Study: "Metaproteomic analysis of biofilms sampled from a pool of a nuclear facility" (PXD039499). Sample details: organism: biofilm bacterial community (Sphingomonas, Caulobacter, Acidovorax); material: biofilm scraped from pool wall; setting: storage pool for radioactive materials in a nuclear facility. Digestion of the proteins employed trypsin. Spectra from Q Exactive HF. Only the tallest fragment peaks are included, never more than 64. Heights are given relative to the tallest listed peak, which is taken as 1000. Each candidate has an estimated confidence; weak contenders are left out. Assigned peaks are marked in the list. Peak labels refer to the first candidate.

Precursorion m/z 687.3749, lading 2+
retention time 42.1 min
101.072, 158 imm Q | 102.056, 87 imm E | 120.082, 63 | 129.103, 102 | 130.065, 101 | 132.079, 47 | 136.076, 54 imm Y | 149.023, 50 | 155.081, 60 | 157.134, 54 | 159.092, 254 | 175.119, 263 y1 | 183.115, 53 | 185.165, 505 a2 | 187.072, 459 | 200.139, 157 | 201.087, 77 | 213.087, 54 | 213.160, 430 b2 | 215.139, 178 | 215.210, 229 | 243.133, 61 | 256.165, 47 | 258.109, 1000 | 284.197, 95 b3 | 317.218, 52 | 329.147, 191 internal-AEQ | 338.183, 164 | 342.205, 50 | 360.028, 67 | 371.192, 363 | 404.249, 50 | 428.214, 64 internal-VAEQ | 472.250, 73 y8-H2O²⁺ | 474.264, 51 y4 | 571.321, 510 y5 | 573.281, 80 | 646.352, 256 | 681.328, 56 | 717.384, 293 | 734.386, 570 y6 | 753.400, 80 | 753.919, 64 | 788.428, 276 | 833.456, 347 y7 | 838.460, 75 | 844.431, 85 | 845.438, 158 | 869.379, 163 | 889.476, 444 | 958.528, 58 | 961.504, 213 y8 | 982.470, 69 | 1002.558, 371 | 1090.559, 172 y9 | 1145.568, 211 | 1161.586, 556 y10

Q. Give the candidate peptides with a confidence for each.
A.
#1 IVAEQVYPALDR (confidence 0.99)

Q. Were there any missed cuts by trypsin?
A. None.